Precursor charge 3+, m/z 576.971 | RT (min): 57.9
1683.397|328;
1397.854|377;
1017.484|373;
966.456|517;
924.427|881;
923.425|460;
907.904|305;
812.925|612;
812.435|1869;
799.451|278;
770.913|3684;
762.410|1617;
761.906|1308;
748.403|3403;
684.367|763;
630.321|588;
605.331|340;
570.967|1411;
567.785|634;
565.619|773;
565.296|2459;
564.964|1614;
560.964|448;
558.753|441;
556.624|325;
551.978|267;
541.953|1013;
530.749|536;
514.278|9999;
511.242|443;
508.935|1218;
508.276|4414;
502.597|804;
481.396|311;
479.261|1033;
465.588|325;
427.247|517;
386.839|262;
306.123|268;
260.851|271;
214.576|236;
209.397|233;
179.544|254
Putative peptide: STPLAGRGLAERASQQS
Chance of being right: 0.90
PTMs: none
Theoretical neutral mass: 1727.8915 Da
Share of listed intensity explained: 54%
Bonds covered: 7 of 16
From protein: Protein PML (PML, P29590)
Position in protein: 866-882
Observed mass: 1727.891 Da
Fragment annotation: 630.321 y12²⁺, 770.913 y15²⁺, 514.278 y15³⁺, 427.247 b9²⁺, 605.331 b12²⁺, 684.367 b14²⁺, 748.403 b15²⁺, 812.435 b16²⁺, 761.906 y15-H2O²⁺, 762.410 y15-NH3²⁺, 812.925 y16-NH3²⁺, 570.967 parent-H2O³⁺

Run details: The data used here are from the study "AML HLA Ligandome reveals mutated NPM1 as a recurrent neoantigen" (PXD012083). Origin (species): Homo sapiens. Recorded for this sample: material: peripheral blood mononuclear cells; clinical group: acute myeloid leukemia; extract: HLA-bound peptides (immunoprecipitation). Protease treatment was omitted before the peptides were measured. Fragmentation was done with CID.